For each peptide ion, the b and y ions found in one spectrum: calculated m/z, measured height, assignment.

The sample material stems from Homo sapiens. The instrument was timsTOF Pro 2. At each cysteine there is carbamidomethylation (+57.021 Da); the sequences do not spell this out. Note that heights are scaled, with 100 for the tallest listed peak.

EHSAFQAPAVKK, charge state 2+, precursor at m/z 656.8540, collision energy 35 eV
445.31, 50.4 y4 / 542.37, 74.3 y5 / 572.25, 100.0 b5
613.40, 46.9 y6 / 700.30, 29.2 b6 / 741.46, 51.3 y7
771.34, 72.6 b7 / 888.53, 86.7 y8 / 959.57, 54.0 y9
1046.60, 54.0 y10

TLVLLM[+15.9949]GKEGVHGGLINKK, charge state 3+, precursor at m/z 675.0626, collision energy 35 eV
314.21, 60.9 b3 / 427.29, 40.9 b4 / 540.38, 54.8 b5
668.89, 87.0 y13++ / 676.37, 55.7 b13++ / 687.41, 44.3 b6
742.41, 36.5 y14++ / 798.95, 71.3 y15++ / 855.49, 60.9 y16++
905.02, 68.7 y17++ / 939.04, 100.0 b18++ / 961.57, 49.6 y18++
1058.59, 49.6 b10 / 1151.65, 78.3 y11

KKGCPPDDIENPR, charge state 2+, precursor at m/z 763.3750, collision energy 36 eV
272.17, 55.2 y2 / 474.25, 28.6 b4 / 515.26, 64.9 y4
628.34, 39.6 y5 / 743.37, 31.2 y6 / 898.41, 100.0 b8
955.45, 25.3 y8 / 1052.50, 26.0 y9 / 1140.54, 39.0 b10
1254.58, 40.3 b11